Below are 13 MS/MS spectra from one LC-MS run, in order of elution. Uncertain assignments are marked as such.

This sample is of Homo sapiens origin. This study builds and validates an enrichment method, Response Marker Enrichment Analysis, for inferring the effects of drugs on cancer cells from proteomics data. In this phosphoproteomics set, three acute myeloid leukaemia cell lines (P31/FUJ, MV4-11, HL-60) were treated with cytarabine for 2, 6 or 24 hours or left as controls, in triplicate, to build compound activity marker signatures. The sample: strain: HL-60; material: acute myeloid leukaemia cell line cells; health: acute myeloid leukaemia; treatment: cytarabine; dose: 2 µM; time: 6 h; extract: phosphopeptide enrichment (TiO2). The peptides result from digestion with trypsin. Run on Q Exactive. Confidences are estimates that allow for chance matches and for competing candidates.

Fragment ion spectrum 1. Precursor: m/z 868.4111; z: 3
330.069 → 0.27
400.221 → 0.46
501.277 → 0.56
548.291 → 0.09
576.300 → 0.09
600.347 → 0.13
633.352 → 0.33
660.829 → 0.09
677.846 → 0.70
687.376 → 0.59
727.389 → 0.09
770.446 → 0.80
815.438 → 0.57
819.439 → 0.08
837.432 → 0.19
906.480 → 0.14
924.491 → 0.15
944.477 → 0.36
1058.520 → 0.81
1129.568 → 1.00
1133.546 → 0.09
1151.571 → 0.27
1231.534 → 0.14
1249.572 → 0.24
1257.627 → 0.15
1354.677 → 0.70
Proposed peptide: SGT(+79.97)PPRQGSITSPQANEQSVTPQR
How sure: possible
Alternatives: SGTPPRQGS(+79.97)ITSPQANEQSVTPQR (unlikely); S(+79.97)GTPPRQGSITSPQANEQSVTPQR (unlikely)
The peaks do not settle the modification site.
Measured neutral mass: 2602.211 Da
Fragment ions for the first candidate: y4 = 501.28, y5 = 600.35, y6 = 687.38, y7 = 815.44, y8 = 944.48, y9 = 1058.52, y10 = 1129.57, y11 = 1257.63, y12 = 1354.68, y12++ = 677.85, b12 = 1249.57, b12-H3PO4 = 1151.57, b12-H2O = 1231.53, b12-H3PO4++ = 576.30

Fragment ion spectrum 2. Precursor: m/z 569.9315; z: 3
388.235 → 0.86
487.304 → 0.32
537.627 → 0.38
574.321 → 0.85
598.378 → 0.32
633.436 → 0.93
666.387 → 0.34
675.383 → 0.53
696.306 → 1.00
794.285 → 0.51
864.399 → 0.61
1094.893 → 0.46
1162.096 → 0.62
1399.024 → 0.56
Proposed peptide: (+42.01)-AS(+79.97)QNRDPAATSVAAAR
How sure: probable
Alternatives: none
Mods: acetylation on the N-terminus and phosphorylation on S2 | Elemental formula: C65H111N24O28P | Calculated monoisotopic mass: 1706.7737 Da | Precursor mass error: -0.6 ppm | Backbone bonds with an ion: 6 of 15 | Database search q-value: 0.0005 | Measured neutral mass: 1706.773 Da
Fragment ions: y4 = 388.24, y5 = 487.30, y6 = 574.32, y7 = 675.38, b6 = 794.29, b13++ = 696.31, b8-H3PO4 = 864.40

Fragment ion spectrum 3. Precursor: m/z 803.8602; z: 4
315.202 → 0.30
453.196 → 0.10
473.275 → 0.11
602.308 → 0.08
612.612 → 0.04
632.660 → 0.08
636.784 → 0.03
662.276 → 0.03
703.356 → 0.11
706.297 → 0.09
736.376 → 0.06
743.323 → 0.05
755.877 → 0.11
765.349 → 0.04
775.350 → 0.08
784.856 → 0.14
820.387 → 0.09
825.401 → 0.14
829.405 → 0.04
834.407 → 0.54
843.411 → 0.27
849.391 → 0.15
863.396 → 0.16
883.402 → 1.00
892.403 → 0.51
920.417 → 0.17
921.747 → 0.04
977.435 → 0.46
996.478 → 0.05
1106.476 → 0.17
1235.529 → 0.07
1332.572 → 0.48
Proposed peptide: KS(+79.97)SFNVSDVARPEAAGSPPEEGGC(+57.02)TEGTPAK
How sure: unlikely
Alternatives: KSS(+79.97)FNVSDVARPEAAGSPPEEGGC(+57.02)TEGTPAK (unlikely); KSSFNVS(+79.97)DVARPEAAGSPPEEGGC(+57.02)TEGTPAK (unlikely)
The peaks do not settle the modification site.
Measured neutral mass: 3211.412 Da
Fragment ions for the first candidate: y3 = 315.20, y5 = 473.28, y6 = 602.31, y7 = 703.36, y8 = 863.40, y9 = 920.42, y10 = 977.44, y11 = 1106.48, y12 = 1235.53, y13 = 1332.57, b6 = 743.32, b14++ = 784.86, b15++ = 820.39, b17++ = 892.40, y18-H2O++ = 849.39, b17-H3PO4++ = 843.41, b17-H2O++ = 883.40, PPEE internal = 453.20

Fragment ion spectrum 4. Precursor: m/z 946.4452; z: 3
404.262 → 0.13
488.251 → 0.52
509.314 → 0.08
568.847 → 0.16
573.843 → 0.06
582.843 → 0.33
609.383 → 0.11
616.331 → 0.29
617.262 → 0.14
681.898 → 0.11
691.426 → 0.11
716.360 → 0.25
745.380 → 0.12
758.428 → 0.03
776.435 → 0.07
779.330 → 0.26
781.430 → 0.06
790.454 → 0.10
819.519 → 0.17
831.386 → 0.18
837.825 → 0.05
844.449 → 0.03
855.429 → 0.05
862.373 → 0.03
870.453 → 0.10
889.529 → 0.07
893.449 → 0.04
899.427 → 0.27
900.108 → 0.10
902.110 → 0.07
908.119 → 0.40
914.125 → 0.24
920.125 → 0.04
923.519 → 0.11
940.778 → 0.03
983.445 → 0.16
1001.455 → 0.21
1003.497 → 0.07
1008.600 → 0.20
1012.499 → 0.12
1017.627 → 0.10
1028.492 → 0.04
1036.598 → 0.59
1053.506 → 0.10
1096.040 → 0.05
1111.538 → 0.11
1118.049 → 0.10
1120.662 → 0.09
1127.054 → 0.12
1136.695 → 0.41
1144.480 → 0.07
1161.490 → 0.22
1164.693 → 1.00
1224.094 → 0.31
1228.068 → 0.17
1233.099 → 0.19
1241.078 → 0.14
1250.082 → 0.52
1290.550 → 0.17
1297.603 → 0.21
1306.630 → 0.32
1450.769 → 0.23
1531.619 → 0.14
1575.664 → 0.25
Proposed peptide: KLGPGRPLPTFPTSEC(+57.02)TS(+79.97)DVEPDTR
How sure: likely
Alternatives: KLGPGRPLPTFPTSEC(+57.02)T(+79.97)SDVEPDTR (unlikely)
The peaks do not settle the modification site.
Measured neutral mass: 2836.314 Da
Fragment ions for the first candidate: y4 = 488.25, y6 = 716.36, y7 = 831.39, b6 = 609.38, b8 = 819.52, b10 = 1017.63, b10++ = 509.31, b11 = 1164.69, b11++ = 582.84, b13++ = 681.90, y9-H3PO4 = 1001.46, y10-H3PO4 = 1161.49, y14-H3PO4 = 1575.66, b11-H2O++ = 573.84, b15-NH3++ = 781.43, b19-H3PO4++ = 1012.50, a11 = 1136.70, prec-NH3+++ = 940.78

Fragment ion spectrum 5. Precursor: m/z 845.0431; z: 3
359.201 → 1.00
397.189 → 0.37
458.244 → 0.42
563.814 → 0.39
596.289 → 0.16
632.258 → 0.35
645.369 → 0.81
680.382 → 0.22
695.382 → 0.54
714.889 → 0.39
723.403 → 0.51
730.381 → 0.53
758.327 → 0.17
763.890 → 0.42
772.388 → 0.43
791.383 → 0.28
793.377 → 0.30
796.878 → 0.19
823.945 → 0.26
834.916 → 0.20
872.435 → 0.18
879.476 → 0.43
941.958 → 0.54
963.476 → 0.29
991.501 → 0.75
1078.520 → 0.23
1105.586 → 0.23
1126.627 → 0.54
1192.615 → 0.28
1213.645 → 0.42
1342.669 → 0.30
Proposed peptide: AGM(+15.99)SSNQSISS(+79.97)PVLDAVPRT(+79.97)PSR
How sure: possible
Alternatives: AGM(+15.99)SSNQSIS(+79.97)SPVLDAVPRT(+79.97)PSR (unlikely)
The peaks do not settle the modification site.
Measured neutral mass: 2532.107 Da
Fragment ions for the first candidate: y3 = 359.20, y6 = 793.38, y6++ = 397.19, y8 = 963.48, y9 = 1078.52, y10++ = 596.29, y6-H3PO4 = 695.38, y12-H3PO4++ = 645.37, y14-H3PO4++ = 772.39, y16-H3PO4++ = 872.44

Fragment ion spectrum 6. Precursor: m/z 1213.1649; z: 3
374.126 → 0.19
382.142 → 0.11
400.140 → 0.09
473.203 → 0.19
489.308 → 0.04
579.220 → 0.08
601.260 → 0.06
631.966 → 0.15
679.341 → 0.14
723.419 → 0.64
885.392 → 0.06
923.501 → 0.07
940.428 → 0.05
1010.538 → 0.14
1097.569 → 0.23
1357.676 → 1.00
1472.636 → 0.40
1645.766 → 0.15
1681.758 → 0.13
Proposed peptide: QGSGSS(+79.97)QPMEVQEGYGFGSGDDPYSSAEPHVSGVK
How sure: unlikely
Alternatives: QGSGSSQPMEVQEGYGFGS(+79.97)GDDPYSSAEPHVSGVK (unlikely); QGSGS(+79.97)SQPMEVQEGYGFGSGDDPYSSAEPHVSGVK (unlikely); QGS(+79.97)GSSQPMEVQEGYGFGSGDDPYSSAEPHVSGVK (unlikely)
The peaks do not settle the modification site.
Measured neutral mass: 3636.473 Da
Fragment ions for the first candidate: y5 = 489.31, y7 = 723.42, y9 = 923.50, y10 = 1010.54, y11 = 1097.57, y13 = 1357.68, y13++ = 679.34, b5-NH3 = 400.14

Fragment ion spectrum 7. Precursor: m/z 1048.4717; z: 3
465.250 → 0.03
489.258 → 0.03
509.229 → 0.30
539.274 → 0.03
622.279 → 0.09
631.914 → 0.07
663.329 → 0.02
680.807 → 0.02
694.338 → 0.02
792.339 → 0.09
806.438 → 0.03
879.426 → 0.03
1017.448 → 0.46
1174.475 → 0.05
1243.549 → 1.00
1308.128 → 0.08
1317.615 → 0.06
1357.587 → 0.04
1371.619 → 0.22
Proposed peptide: DIWPPAQAPTS(+79.97)SQELAGAPEPQGSC(+57.02)AQGGR
How sure: unlikely
Alternatives: DIWPPAQAPTSS(+79.97)QELAGAPEPQGSC(+57.02)AQGGR (unlikely); DIWPPAQAPT(+79.97)SSQELAGAPEPQGSC(+57.02)AQGGR (unlikely)
The peaks do not settle the modification site.
Measured neutral mass: 3142.393 Da
Fragment ions for the first candidate: y8 = 792.34, y10 = 1017.45, y10++ = 509.23, y12 = 1243.55, y12++ = 622.28, y14 = 1371.62, b8 = 879.43

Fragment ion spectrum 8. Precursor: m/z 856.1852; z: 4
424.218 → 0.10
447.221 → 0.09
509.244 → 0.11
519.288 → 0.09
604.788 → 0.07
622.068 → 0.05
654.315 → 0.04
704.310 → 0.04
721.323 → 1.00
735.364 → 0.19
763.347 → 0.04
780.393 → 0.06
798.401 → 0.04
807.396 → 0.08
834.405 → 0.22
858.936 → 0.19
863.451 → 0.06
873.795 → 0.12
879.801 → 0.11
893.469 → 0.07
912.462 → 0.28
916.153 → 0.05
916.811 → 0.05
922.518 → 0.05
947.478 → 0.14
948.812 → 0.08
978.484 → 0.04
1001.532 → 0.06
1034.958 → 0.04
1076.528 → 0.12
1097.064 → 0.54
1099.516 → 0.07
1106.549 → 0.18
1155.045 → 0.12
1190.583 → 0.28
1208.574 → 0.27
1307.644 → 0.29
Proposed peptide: LDAFLQPLSKPLSS(+79.97)QPQAIVTEDKTDISSGR
How sure: possible
Alternatives: LDAFLQPLSKPLS(+79.97)SQPQAIVTEDKTDISSGR (unlikely); LDAFLQPLS(+79.97)KPLSSQPQAIVTEDKTDISSGR (unlikely)
The peaks do not settle the modification site.
Measured neutral mass: 3420.712 Da
Fragment ions for the first candidate: y5 = 519.29, y7 = 735.36, y8 = 863.45, y9 = 978.48, y11 = 1208.57, y11++ = 604.79, y12 = 1307.64, y12++ = 654.32, y16++ = 858.94, y20++ = 1106.55, y21++ = 1155.05, b4 = 447.22, y11-H2O = 1190.58, b14-H2O++ = 780.39

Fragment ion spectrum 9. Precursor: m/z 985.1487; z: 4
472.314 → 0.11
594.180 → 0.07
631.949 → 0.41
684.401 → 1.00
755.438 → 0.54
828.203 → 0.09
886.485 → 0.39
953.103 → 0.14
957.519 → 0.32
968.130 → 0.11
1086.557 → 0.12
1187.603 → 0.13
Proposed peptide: IDEPST(+79.97)PYHSM(+15.99)MGDDEDAC(+57.02)SDTEATEAMAPDILAR
How sure: unlikely
Alternatives: IDEPS(+79.97)TPYHSM(+15.99)MGDDEDAC(+57.02)SDTEATEAMAPDILAR (unlikely); IDEPS(+79.97)TPYHSMM(+15.99)GDDEDAC(+57.02)SDTEATEAMAPDILAR (unlikely); IDEPSTPYHS(+79.97)M(+15.99)MGDDEDAC(+57.02)SDTEATEAMAPDILAR (unlikely)
The peaks do not settle the modification site.
Measured neutral mass: 3936.566 Da
Fragment ions for the first candidate: y6 = 684.40, y7 = 755.44, y8 = 886.49, y9 = 957.52, y10 = 1086.56, y11 = 1187.60

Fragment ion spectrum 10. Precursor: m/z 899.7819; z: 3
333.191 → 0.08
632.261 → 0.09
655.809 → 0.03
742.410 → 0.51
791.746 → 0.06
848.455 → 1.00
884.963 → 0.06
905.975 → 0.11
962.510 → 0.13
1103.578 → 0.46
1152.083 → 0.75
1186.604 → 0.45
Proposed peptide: NIPS(+79.97)PGQLDPDTRIPVINLEDGTR
How sure: probable
Alternatives: none
Mods: phosphorylation on S4 | Elemental formula: C112H186N33O42P | Calculated monoisotopic mass: 2696.3171 Da | Precursor mass error: +2.5 ppm | Backbone bonds with an ion: 6 of 23 | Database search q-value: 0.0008 | Measured neutral mass: 2696.324 Da
Fragment ions: y3 = 333.19, y13++ = 742.41, y15++ = 848.46, y16++ = 905.98, y17++ = 962.51, y20++ = 1103.58, y22-H3PO4++ = 1186.60

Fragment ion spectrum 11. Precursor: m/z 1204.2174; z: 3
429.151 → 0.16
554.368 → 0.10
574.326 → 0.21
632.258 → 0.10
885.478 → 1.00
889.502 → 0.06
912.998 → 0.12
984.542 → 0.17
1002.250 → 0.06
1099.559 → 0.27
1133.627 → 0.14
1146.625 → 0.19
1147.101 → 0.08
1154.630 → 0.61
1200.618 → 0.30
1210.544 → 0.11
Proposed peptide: (+42.01)-MDSAGQDINLNS(+79.97)PNKGLLSDSMTDVPVDTGVAAR
How sure: unlikely
Alternatives: (+42.01)-MDSAGQDINLNSPNKGLLS(+79.97)DSMTDVPVDTGVAAR (unlikely); (+42.01)-MDSAGQDINLNSPNKGLLSDS(+79.97)MTDVPVDTGVAAR (unlikely)
The peaks do not settle the modification site.
Measured neutral mass: 3609.630 Da
Fragment ions for the first candidate: y6 = 574.33, y9 = 885.48, y10 = 984.54, y11 = 1099.56, y12 = 1200.62

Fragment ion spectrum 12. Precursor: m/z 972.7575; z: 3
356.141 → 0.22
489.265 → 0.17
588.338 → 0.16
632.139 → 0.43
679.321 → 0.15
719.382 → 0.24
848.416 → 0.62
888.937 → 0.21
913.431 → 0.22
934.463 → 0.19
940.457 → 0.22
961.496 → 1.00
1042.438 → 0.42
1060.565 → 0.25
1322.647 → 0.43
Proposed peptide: ES(+79.97)EKQQDSQPEEVM(+15.99)DVLEMVENVK
How sure: possible
Alternatives: ESEKQQDS(+79.97)QPEEVM(+15.99)DVLEMVENVK (unlikely)
The peaks do not settle the modification site.
Measured neutral mass: 2915.251 Da
Fragment ions for the first candidate: y4 = 489.27, y5 = 588.34, y6 = 719.38, y7 = 848.42, y8 = 961.50, y9 = 1060.57, y11 = 1322.65, y15++ = 888.94, b9-H3PO4 = 1042.44

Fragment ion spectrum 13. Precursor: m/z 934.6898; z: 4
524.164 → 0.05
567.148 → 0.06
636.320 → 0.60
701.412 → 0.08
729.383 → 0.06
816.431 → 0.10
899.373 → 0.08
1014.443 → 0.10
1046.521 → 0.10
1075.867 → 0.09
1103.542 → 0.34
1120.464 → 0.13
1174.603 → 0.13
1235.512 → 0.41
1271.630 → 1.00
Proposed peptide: (+42.01)-S(+79.97)AIQNLHSFDPFADASKGDDLLPAGTEDYIHIR
How sure: possible
Alternatives: (+42.01)-SAIQNLHS(+79.97)FDPFADASKGDDLLPAGTEDYIHIR (unlikely); (+42.01)-SAIQNLHSFDPFADAS(+79.97)KGDDLLPAGTEDYIHIR (unlikely)
The peaks do not settle the modification site.
Measured neutral mass: 3734.730 Da
Fragment ions for the first candidate: y5 = 701.41, y6 = 816.43, y8 = 1046.52, y9 = 1103.54, y11 = 1271.63, y11++ = 636.32, b9 = 1120.46, b10 = 1235.51